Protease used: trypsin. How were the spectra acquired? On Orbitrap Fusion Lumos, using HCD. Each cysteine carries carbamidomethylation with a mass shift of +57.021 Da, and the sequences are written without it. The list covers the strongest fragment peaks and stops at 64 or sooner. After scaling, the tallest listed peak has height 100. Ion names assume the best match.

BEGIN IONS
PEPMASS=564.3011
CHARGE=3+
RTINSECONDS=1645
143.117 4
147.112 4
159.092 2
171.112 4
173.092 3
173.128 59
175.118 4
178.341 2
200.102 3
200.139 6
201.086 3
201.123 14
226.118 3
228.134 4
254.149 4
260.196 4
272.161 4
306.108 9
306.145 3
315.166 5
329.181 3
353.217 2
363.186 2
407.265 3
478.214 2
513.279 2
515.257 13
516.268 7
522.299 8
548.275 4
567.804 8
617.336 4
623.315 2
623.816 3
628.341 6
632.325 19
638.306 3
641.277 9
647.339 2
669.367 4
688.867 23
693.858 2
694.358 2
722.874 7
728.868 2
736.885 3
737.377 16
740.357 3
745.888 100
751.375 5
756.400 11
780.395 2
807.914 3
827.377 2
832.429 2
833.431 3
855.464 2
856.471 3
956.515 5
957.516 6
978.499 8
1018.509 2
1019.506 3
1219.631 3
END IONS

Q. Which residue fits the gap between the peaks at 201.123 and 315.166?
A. Delta = 114.043; match: asparagine (N) (residue mass 114.043).

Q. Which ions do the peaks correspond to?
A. 175.118 y1 +R, 617.336 y5, 780.395 y6 +Y, 978.499 y8 +PT, 567.804 y9^2 +R, 632.325 y10^2 +E, 688.867 y11^2 +I, 745.888 y12^2 +N, 201.123 b2 +SL, 315.166 b3 +N, 623.315 y10-H2O^2, 623.816 y10-NH3^2, 736.885 y12-H2O^2, 737.377 y12-NH3^2, 173.128 a2, 200.139 int(LN-CO), 228.134 int(LN), 329.181 int(TNL), 513.279 int(NIER)

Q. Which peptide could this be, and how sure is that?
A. SLNIERPTYTNLNR
Confidence in the match: very high, 99%
Other candidates: nothing close

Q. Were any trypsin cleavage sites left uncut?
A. No.

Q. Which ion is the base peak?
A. m/z 745.888 = y12^2; the last 12 residues (NIERPTYTNLNR), charge 2+.